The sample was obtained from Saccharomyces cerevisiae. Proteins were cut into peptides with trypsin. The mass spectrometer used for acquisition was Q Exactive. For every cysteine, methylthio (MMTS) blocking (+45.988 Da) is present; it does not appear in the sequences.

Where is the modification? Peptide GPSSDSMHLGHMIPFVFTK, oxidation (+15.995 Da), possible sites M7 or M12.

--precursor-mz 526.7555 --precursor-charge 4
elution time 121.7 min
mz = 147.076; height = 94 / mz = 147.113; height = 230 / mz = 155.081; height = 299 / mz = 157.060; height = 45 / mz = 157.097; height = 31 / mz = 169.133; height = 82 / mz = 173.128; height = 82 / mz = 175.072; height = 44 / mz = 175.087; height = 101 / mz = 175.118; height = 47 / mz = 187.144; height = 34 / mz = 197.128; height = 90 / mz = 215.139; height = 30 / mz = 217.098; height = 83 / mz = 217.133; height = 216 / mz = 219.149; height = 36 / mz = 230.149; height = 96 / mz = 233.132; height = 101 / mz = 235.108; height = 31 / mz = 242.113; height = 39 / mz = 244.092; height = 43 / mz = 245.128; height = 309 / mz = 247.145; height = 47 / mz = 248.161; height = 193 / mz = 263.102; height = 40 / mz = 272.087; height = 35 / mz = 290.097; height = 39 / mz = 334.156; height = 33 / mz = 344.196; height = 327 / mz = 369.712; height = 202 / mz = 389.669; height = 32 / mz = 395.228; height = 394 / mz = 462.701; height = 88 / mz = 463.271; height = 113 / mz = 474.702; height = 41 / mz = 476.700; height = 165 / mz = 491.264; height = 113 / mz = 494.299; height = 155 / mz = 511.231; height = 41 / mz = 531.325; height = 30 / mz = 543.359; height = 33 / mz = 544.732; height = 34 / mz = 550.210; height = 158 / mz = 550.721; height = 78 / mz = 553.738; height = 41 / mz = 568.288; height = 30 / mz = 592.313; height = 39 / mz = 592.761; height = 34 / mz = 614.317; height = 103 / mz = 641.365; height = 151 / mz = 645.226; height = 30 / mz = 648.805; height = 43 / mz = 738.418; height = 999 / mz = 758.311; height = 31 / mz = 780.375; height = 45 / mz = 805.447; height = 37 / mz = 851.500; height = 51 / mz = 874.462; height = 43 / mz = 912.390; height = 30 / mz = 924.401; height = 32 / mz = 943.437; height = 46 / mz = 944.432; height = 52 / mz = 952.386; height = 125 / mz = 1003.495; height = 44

The assignment to M12 agrees with b11^2 at 553.738 and b9 at 912.390, while the assignment to M7 does not. Localized to M12: GPSSDSMHLGHM(ox)IPFVFTK.

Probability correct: 95%
Ions assigned: 738.418: y6, 395.228: y3, 344.196: int. PFV, 245.128: int. PF, 155.081: b2, 147.113: y1, 217.133: int. PF-CO, 369.712: y6^2, 248.161: y2, 494.299: y4, 641.365: y5, 491.264: y8-NH3^2, 230.149: y2-H2O, 147.076: int. SS-CO, 851.500: y7, 247.145: int. FV, 157.060: int. SS-H2O, 175.072: int. SS, 553.738: b11^2, 242.113: b3, 290.097: int. SSD, 592.313: int. PFVFT, 219.149: int. FV-CO, 272.087: int. SSD-H2O, 544.732: b11-H2O^2, 912.390: b9